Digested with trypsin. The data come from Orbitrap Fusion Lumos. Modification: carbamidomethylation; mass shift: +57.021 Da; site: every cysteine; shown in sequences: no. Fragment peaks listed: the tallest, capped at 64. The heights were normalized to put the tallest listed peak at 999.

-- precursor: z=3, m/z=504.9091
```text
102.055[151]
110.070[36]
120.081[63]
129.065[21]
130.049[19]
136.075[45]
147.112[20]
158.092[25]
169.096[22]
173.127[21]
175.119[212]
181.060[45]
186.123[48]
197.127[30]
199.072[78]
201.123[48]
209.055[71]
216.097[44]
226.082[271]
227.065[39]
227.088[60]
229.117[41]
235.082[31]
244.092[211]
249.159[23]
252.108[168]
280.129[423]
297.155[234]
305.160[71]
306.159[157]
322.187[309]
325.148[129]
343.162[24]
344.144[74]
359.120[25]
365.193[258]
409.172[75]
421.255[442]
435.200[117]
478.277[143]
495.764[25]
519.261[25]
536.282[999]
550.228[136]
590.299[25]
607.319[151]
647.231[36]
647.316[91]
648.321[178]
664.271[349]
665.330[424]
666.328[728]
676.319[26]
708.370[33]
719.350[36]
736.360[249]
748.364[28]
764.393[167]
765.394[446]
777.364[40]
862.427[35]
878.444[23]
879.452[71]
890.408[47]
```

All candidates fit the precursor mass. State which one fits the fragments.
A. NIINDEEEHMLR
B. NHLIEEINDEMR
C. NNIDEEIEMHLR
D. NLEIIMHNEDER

Answer: B
Matched b and y ion counts: 1 for A, 10 for B, 1 for C and 1 for D.

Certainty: confident
Fragment assignments: 664.271 y5 | 365.193 b3 | 736.360 b6 | 175.119 y1 | 252.108 b2 | 306.159 y2 | 607.319 b5 | 102.055 imm. E | 478.277 b4 | 550.228 y4 | 435.200 y3 | 110.070 imm. H | 708.370 a6 | 235.082 b2-NH3 | 359.120 int(NDE) | 158.092 y1-NH3
Probable second peptide in the scan: ENVEDVFR/2 at m/z 504.24, with 244.092 b2 | 322.187 y2 | 343.162 b3 | 421.255 y3 | 536.282 y4 | 764.393 y6